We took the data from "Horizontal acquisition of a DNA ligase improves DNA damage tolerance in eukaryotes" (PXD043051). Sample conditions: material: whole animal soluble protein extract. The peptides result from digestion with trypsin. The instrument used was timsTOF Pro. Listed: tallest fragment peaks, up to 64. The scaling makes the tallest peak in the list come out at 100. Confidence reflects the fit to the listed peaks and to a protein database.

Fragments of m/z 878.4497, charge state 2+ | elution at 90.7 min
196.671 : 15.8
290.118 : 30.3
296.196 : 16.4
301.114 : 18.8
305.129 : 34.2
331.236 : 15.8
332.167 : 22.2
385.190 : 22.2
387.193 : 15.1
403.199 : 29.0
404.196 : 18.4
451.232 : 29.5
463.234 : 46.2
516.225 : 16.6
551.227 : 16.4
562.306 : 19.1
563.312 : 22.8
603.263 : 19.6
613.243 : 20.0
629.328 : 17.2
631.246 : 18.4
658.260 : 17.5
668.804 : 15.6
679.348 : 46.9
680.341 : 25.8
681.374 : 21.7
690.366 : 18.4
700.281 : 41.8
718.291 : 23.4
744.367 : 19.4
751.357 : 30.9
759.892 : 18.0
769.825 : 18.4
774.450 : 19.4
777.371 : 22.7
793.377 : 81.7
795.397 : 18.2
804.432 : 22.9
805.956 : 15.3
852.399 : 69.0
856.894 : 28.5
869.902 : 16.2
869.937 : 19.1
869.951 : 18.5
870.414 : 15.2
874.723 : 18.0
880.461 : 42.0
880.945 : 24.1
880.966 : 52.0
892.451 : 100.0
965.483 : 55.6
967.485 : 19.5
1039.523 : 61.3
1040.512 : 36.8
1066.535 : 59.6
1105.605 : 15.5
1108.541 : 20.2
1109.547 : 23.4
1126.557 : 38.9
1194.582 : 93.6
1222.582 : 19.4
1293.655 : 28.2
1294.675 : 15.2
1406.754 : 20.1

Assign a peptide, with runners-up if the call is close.
WYLVQTLTNFEWR
Match confidence: firm

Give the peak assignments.
463.234 [b3], 562.306 [b4], 690.366 [b5], 751.357 [y5], 852.399 [y6], 869.937 [precursor-NH3^2+], 965.483 [y7], 1066.535 [y8], 1194.582 [y9], 1293.655 [y10], 1406.754 [y11]